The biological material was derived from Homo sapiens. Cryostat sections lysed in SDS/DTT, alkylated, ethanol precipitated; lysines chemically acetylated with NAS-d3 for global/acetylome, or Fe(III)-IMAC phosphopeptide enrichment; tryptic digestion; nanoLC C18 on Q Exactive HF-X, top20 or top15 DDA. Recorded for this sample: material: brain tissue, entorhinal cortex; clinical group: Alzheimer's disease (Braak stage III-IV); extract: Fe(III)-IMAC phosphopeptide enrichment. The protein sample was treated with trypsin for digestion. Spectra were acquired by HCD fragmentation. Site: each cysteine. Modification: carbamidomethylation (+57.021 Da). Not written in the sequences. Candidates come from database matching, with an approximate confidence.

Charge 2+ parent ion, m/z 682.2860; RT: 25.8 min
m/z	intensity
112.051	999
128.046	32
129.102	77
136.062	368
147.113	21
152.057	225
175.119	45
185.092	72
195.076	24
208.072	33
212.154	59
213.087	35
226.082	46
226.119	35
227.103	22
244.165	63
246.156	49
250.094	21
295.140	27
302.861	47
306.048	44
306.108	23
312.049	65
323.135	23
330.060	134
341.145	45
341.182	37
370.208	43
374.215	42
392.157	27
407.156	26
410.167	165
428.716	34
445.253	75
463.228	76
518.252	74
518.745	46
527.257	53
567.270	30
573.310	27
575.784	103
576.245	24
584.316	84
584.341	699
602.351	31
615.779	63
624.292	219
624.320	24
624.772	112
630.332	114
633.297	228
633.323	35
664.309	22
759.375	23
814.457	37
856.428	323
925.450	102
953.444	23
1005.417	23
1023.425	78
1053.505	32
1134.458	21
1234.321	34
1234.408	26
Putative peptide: DPQS[+79.9663]PEGQAQAR
Probability: 99%
Mods: phosphorylation on S4 | Error: +0.7 ppm | Share of listed intensity explained: 33% | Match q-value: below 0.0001 | Protein: Paralemmin-3 (PALM3, A6NDB9) | Position in protein: 69-80 | Stretches of unproven order: none
Labelled peaks: y1 175.12; y2 246.16; y3 374.22; y4 445.25; y5 573.31; y6 630.33; y7 759.38; y8 856.43; y8²⁺ 428.72; y9 1023.43; y10²⁺ 576.25; y11²⁺ 624.77; b2 213.09; b3 341.15; y9-H3PO4 925.45; y9-H2O 1005.42; y9-H3PO4²⁺ 463.23; y10-H3PO4 1053.51; y10-NH3 1134.46; y10-H3PO4²⁺ 527.26; y11-H3PO4²⁺ 575.78; b2-H2O 195.08; b3-H2O 323.14; b4-H3PO4 410.17; a2 185.09; p-H3PO4²⁺ 633.30